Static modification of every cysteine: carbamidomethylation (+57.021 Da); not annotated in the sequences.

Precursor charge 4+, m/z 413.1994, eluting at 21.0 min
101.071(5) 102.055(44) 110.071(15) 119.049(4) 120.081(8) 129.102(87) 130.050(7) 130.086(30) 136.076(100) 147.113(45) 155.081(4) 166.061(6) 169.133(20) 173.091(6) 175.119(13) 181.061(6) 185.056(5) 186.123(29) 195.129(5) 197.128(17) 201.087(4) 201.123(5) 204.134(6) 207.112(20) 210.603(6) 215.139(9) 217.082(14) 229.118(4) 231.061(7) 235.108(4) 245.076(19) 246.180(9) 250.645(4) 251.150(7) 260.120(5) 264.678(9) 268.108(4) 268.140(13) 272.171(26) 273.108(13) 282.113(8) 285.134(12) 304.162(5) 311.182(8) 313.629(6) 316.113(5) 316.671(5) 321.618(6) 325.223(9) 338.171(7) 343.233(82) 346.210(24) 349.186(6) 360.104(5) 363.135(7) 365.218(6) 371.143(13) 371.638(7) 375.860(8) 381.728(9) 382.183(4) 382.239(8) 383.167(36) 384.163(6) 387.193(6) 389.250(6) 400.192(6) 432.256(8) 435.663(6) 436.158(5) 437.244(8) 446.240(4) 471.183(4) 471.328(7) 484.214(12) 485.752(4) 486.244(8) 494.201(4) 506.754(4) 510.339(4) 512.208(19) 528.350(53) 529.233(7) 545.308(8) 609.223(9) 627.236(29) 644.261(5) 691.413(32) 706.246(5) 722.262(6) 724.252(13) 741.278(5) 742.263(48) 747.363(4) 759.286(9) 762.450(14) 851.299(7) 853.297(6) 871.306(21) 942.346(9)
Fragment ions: [(136.076, "Y immonium"), (129.102, "y1-H2O"), (343.233, "y3"), (528.350, "y5"), (742.263, "b6-NH3"), (147.113, "y1"), (102.055, "E immonium"), (383.167, "b3-NH3"), (691.413, "y6"), (130.086, "y1-NH3"), (186.123, "int. GK"), (627.236, "b5-NH3"), (346.210, "y6++"), (871.306, "b7-NH3"), (169.133, "int. PV-CO"), (207.112, "int. AY-CO"), (245.076, "int. DE"), (512.208, "b4-NH3"), (197.128, "int. PV"), (762.450, "y7"), (217.082, "int. DE-CO"), (371.143, "b6-H2O++"), (268.140, "b2-NH3"), (246.180, "y2"), (759.286, "b6"), (942.346, "b8-NH3"), (325.223, "y3-H2O"), (381.728, "y7++"), (264.678, "y5++"), (437.244, "y8-H2O++"), (231.061, "int. DD"), (471.328, "y4"), (371.638, "b6-NH3++"), (529.233, "b4"), (349.186, "int. YGK"), (435.663, "b7-H2O++"), (313.629, "b5-H2O++"), (400.192, "b3"), (173.091, "int. EA-CO"), (741.278, "b6-H2O"), (436.158, "b7-NH3++"), (644.261, "b5"), (360.104, "int. DED"), (101.071, "a1"), (316.113, "int. DEA"), (235.108, "int. AY"), (446.240, "int. YGKP"), (201.087, "int. EA"), (471.183, "b8-H2O++"), (382.183, "b3-H2O")]
Call: QRDEDDEAYGKPVK (near certain)
Modifications: none; Molecular formula: C69H108N20O27; Matched intensity: 73%; Bonds covered: 11 of 13; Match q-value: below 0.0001; Protein: Choline transporter-like protein 4 (SLC44A4, Q53GD3); Precursor neutral mass: 1648.768 Da; Residues the ladder does not order: Q1-D3

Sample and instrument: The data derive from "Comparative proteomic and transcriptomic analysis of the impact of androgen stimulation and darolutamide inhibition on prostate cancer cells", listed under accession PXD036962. The sample was sourced from Homo sapiens. Sample details: strain: VCaP; material: prostate cancer cell line. The peptides come from proteins digested with trypsin. Measured on Q Exactive Plus (HCD).